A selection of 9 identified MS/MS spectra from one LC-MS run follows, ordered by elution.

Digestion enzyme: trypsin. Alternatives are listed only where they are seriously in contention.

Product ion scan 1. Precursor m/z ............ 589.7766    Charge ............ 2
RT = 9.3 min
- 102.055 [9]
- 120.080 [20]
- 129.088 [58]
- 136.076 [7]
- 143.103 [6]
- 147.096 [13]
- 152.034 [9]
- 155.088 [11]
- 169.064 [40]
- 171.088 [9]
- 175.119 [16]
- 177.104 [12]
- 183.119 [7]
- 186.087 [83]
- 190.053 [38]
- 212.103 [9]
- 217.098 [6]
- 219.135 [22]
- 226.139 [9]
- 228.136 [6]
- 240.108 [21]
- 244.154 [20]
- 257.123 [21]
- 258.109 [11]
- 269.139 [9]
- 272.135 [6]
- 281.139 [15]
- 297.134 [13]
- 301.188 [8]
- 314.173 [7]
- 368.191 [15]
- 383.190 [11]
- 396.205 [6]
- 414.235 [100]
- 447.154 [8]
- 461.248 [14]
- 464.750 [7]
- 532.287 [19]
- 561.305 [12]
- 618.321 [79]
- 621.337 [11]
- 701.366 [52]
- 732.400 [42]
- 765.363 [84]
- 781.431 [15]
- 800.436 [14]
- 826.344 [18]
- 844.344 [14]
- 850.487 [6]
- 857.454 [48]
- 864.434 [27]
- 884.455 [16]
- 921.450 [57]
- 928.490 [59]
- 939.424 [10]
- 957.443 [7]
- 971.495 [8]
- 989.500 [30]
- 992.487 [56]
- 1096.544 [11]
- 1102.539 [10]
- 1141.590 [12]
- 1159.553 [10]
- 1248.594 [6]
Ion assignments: y1 = 175.119, y4 = 461.248, y5 = 532.287, y7 = 732.400, y9 = 989.500, b1 = 190.053, b3 = 447.154, y9-H2O = 971.495, immonium E = 102.055
Proposed sequence: (ac)-M(ox)EQLSAANTR [strong]
Molecular formula: C46H79N15O19S

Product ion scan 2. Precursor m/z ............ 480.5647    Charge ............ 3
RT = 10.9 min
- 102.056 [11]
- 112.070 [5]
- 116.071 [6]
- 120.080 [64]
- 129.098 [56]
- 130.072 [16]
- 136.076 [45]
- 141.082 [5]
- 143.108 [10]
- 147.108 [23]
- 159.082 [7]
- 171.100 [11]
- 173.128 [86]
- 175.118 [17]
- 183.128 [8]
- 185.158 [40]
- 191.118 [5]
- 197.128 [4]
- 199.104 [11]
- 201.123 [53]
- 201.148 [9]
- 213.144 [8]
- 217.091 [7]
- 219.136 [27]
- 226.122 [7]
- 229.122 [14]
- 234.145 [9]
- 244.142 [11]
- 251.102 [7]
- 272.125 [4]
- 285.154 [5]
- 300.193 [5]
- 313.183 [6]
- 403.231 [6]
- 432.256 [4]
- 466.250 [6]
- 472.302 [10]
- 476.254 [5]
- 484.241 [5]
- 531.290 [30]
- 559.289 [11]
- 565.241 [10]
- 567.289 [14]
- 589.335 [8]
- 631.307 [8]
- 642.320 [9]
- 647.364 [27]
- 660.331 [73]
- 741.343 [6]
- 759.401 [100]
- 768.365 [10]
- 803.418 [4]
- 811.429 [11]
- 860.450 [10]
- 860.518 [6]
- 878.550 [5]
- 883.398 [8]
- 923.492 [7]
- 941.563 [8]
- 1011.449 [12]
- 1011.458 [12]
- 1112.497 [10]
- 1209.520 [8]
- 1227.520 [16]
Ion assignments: y2 = 234.145, y3++ = 199.104, y4 = 484.241, y5 = 631.307, y6 = 768.365, y7 = 883.398, y9 = 1011.449, y10 = 1112.497, y11 = 1227.520, y11-H2O = 1209.520, a3 = 300.193, immonium F = 120.080, immonium Y = 136.076
Proposed sequence: VIDTGADHFSYSK [very strong]
Molecular formula: C64H94N16O22

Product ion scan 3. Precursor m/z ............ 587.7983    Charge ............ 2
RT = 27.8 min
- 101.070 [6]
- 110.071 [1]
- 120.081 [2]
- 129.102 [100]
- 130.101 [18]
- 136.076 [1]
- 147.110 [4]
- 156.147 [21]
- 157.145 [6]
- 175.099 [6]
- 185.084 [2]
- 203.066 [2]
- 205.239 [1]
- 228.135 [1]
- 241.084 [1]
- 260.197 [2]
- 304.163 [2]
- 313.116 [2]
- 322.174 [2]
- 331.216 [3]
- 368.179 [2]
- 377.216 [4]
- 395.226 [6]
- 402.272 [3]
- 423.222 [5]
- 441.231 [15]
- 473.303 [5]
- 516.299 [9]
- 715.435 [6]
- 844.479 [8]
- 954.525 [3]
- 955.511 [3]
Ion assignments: y1 = 147.110, y2 = 260.197, y4 = 402.272, y5 = 473.303, y7 = 715.435, y8 = 844.479, b2 = 203.066, y1-H2O = 129.102, y9-H2O = 954.525, y9-NH3 = 955.511, b3-H2O = 313.116, immonium Q = 101.070
Proposed sequence: DSQEELAAALK [very strong]
Molecular formula: C49H83N13O20

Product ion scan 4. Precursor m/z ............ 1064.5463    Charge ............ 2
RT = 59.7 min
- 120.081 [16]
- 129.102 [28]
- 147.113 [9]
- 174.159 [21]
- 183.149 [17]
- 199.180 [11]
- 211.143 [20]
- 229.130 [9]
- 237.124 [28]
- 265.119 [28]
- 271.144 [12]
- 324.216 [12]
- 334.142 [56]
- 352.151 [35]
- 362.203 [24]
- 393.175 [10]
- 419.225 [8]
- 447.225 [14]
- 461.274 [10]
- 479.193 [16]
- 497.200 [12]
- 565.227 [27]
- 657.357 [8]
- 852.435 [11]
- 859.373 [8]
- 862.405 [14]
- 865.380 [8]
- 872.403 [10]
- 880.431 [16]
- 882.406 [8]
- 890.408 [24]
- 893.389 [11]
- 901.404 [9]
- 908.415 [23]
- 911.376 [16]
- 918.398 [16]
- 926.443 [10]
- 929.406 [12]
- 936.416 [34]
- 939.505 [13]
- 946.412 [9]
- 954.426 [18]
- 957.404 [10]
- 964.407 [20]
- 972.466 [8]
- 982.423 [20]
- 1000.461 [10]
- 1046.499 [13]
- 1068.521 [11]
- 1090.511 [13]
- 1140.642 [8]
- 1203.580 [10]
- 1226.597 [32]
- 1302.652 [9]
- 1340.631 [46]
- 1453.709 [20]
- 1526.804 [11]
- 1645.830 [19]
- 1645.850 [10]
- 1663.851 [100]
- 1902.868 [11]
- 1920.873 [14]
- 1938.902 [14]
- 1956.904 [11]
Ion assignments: y1 = 147.113, y3 = 362.203, y4 = 461.274, y9 = 1068.521, y11 = 1226.597, y12 = 1340.631, y13 = 1453.709, y15 = 1663.851, b2 = 265.119, b3 = 352.151, y1-H2O = 129.102, y15-H2O = 1645.850, b3-H2O = 334.142, b4-H2O = 447.225, b6-H2O = 657.357, a2 = 237.124
Proposed sequence: TYSLPLLNGTESYDLVTNK [very strong]
Molecular formula: C95H150N22O33

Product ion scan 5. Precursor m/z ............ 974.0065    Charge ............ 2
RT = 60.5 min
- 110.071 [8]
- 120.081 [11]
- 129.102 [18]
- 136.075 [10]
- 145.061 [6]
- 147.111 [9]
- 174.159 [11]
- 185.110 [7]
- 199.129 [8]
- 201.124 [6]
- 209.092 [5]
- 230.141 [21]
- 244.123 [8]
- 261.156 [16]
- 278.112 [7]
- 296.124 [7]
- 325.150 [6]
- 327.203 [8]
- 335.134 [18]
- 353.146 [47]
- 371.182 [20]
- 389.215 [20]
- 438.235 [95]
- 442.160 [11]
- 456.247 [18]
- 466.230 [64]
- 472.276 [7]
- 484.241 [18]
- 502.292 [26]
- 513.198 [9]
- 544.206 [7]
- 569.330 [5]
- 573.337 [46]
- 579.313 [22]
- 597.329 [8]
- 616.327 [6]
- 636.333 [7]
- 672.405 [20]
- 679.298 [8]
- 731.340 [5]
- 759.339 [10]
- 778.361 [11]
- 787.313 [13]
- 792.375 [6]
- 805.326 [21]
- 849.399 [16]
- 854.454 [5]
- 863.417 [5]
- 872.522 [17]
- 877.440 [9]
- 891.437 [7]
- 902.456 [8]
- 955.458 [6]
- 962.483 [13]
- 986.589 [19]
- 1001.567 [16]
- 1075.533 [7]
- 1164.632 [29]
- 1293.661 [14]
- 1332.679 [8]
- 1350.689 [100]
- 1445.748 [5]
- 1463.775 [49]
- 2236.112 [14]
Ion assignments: y1 = 147.111, y2 = 261.156, y3 = 389.215, y4 = 502.292, y5 = 573.337, y6 = 672.405, y8 = 872.522, y9 = 1001.567, y10 = 1164.632, y11 = 1293.661, y12 = 1350.689, y13 = 1463.775, b5 = 484.241, b6 = 597.329, y1-H2O = 129.102, y12-H2O = 1332.679, b2-H2O = 209.092, b3-H2O = 296.124, b4-H2O = 353.146, b5-H2O = 466.230, b6-H2O = 579.313, b7-H2O = 636.333, a5 = 456.247, a6 = 569.330, internal SG = 145.061, internal SL = 201.124, immonium Y = 136.075
Proposed sequence: EPSGIIGEYESLVAIQNK [very strong]
Molecular formula: C86H139N21O30

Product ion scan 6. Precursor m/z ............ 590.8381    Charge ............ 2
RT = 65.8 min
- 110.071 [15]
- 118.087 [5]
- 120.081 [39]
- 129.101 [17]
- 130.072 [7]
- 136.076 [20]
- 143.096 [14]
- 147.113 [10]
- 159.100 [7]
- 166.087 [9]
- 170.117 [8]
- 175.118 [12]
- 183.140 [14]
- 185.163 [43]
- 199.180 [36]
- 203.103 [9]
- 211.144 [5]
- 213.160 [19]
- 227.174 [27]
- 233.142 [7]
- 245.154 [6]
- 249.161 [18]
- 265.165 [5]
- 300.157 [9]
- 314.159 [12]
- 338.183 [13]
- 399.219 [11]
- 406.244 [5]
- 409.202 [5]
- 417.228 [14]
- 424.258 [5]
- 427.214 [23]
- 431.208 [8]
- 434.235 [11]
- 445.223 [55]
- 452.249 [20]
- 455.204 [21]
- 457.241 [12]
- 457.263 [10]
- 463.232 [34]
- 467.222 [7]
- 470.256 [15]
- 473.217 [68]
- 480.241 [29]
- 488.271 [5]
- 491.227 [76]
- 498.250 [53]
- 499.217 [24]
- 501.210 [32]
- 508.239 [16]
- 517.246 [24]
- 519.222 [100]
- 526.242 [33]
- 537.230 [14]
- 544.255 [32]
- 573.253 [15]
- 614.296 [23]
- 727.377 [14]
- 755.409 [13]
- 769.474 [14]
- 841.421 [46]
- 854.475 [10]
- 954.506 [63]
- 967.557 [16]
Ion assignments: y1 = 175.118, y2 = 338.183, y3 = 467.222, y4 = 614.296, y5 = 727.377, y6 = 841.421, y7 = 954.506, b2 = 227.174, a2 = 199.180, immonium F = 120.081, immonium Y = 136.076
Proposed sequence: LLLNLFEYR [very strong]
Molecular formula: C57H89N13O14

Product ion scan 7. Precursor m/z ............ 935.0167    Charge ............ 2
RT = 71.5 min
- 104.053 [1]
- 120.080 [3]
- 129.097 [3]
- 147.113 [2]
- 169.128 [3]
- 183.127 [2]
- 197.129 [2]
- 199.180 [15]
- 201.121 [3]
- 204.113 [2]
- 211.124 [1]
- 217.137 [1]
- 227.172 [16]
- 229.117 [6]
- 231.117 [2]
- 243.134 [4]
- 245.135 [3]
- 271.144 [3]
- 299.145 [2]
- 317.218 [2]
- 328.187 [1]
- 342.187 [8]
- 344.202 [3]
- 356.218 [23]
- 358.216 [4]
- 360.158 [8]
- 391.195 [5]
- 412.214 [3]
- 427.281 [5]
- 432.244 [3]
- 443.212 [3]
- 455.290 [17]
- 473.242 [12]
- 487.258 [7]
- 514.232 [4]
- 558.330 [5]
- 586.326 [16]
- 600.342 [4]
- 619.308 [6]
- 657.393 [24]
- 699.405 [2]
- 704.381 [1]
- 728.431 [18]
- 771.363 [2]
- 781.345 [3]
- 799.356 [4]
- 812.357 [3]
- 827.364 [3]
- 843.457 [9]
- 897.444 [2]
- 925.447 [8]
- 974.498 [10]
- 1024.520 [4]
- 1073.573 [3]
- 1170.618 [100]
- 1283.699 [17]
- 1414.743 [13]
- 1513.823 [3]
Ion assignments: y1 = 147.113, y6 = 657.393, y7 = 728.431, y8 = 843.457, y9 = 974.498, y10 = 1073.573, y11 = 1170.618, y12 = 1283.699, y13 = 1414.743, y14 = 1513.823, b2 = 227.172, b3 = 356.218, b4 = 455.290, b5 = 586.326, b6 = 699.405, a2 = 199.180, a5 = 558.330, internal PV = 197.129, internal EV = 229.117, internal VM = 231.117, internal IE = 243.134, internal MLP = 342.187, internal VML = 344.202, internal EVM = 360.158, internal IEVM = 473.242, internal PVMDA = 514.232, immonium M = 104.053
Proposed sequence: LIEVMLPVMDAPSNLVK [very strong]
Molecular formula: C84H145N19O24S2

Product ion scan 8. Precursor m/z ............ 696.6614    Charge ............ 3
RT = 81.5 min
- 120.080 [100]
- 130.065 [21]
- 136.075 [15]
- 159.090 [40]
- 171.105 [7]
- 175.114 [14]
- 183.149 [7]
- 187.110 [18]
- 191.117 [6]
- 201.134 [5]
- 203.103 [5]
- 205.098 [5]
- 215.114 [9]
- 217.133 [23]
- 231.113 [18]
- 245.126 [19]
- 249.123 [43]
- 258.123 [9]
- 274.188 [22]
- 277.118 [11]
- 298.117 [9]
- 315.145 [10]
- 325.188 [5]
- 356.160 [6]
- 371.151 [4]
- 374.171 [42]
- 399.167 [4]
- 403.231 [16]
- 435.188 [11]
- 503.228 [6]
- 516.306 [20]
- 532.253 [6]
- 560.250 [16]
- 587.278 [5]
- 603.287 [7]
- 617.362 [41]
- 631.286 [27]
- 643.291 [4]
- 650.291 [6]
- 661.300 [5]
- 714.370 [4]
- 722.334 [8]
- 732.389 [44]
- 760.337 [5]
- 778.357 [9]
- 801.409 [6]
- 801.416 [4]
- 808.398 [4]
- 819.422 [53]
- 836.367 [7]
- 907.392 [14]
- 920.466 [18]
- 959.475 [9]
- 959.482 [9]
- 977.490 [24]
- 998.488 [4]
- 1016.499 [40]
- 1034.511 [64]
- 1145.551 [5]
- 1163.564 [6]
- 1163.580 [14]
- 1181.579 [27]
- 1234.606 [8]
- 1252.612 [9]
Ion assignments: y2 = 274.188, y3 = 403.231, y5 = 617.362, y6 = 732.389, y7 = 819.422, y8 = 920.466, y9 = 977.490, y10 = 1034.511, y11 = 1181.579, y12 = 1252.612, b2 = 277.118, b3 = 374.171, b6 = 836.367, b7 = 907.392, y7-H2O = 801.409, y9-H2O = 959.482, y10-H2O = 1016.499, y11-H2O = 1163.564, y12-H2O = 1234.606, b3-H2O = 356.160, b4-H2O = 503.228, a2 = 249.123, internal FG = 205.098, internal WA = 258.123, internal PFEW = 560.250, internal PFEWA = 631.286, internal PFEWAF = 778.357, immonium F = 120.080, immonium W = 159.090
Proposed sequence: EFPFEWAFGGTSDTLEVR [very strong]
Molecular formula: C97H134N22O30

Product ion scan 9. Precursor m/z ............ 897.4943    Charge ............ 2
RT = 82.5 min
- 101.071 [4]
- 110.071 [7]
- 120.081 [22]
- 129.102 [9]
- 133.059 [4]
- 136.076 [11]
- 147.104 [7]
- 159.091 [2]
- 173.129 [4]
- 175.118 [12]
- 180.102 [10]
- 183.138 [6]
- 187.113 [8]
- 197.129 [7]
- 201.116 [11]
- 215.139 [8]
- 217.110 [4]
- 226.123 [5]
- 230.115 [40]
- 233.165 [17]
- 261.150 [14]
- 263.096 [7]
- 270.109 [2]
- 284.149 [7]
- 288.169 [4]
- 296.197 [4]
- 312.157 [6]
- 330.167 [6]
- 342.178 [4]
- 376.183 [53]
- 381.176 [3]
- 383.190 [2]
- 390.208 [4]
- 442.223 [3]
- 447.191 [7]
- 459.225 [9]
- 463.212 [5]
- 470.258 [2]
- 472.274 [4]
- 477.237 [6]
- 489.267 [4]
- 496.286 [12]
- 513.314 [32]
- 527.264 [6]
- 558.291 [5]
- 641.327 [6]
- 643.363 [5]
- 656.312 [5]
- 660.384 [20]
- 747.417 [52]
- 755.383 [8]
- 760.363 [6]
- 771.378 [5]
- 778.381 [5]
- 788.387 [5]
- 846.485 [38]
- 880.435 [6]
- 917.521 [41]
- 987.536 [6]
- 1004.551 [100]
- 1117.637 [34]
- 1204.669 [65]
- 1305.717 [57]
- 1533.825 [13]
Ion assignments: y1 = 175.118, y4 = 513.314, y5 = 660.384, y6 = 747.417, y7 = 846.485, y8 = 917.521, y9 = 1004.551, y10 = 1117.637, y11 = 1204.669, y12 = 1305.717, y14 = 1533.825, b3 = 376.183, b4 = 489.267, y4-NH3 = 496.286, y5-NH3 = 643.363, y9-NH3 = 987.536, a2 = 233.165, internal LT-H2O = 197.129, internal LT = 215.139, internal DLT-H2O = 312.157, internal DLT = 330.167, internal FDLT = 477.237, immonium Q = 101.071, immonium F = 120.081
Proposed sequence: LFDLTSLSAVSFPQLR [very strong]
Molecular formula: C83H132N20O24